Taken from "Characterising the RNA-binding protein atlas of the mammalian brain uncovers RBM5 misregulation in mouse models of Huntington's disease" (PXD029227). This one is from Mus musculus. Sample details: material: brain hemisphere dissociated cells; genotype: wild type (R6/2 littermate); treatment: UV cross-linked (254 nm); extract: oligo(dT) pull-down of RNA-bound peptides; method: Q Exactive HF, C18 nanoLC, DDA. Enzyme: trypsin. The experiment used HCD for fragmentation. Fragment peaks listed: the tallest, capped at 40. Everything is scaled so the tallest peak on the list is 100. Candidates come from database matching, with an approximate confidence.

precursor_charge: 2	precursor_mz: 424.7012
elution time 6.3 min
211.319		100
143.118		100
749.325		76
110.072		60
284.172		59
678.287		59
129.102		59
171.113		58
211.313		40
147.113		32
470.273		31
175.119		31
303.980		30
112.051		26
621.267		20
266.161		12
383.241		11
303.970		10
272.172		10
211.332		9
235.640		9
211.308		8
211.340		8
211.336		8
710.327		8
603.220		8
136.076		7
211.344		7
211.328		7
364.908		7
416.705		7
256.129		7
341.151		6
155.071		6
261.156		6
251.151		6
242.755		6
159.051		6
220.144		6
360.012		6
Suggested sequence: VAGC[Trioxidation]SVHK
Estimated confidence: probable, 90%
Runners-up: n/a
Mods: trioxidation on C4
Chemical formula: C33H57N11O13S
Monoisotopic mass: 847.3858 Da
Explained intensity: 60%
Cleavages seen: 7 of 7
Fragment assignments: y1 = 147.113, y2 = 284.172, y3 = 383.241, y4 = 470.273, y4++ = 235.640, y5 = 621.267, y6 = 678.287, y7 = 749.325, b2 = 171.113, y1-H2O = 129.102, y2-H2O = 266.161, a2 = 143.118, immonium H = 110.072